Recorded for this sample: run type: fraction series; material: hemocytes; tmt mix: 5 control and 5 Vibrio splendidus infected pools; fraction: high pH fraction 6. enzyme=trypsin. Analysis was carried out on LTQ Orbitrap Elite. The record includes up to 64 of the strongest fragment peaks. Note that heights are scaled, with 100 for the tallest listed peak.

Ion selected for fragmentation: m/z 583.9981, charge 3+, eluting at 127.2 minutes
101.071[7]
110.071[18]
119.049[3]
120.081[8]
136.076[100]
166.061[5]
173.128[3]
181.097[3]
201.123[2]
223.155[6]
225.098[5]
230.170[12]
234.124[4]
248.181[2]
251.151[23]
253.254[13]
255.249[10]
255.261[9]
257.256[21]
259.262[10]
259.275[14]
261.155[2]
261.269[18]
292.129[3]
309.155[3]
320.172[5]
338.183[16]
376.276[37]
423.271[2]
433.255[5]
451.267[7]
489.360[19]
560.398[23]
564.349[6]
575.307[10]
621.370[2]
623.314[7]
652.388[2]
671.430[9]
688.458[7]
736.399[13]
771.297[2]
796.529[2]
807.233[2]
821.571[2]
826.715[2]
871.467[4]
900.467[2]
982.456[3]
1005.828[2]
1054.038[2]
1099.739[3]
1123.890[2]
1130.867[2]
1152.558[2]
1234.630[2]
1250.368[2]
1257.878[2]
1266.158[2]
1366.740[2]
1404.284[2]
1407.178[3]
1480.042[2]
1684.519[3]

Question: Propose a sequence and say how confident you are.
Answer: LHSLLGDYYQALK[TMT6plex], probability 99%

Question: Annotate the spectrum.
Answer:
- Y immonium, 136.076
- y1, 376.276
- b2, 251.151
- y3, 560.398
- y2, 489.360
- H immonium, 110.071
- b3, 338.183
- b7, 736.399
- cleaved tag, 230.170
- y4-NH3, 671.430
- y4, 688.458
- Q immonium, 101.071
- b4, 451.267
- a2, 223.155
- b5, 564.349
- b4-H2O, 433.255
- internal HS, 225.098
- b3-H2O, 320.172
- internal SL-CO, 173.128
- internal YQ, 292.129
- internal SL, 201.123
- b6, 621.370
- a4, 423.271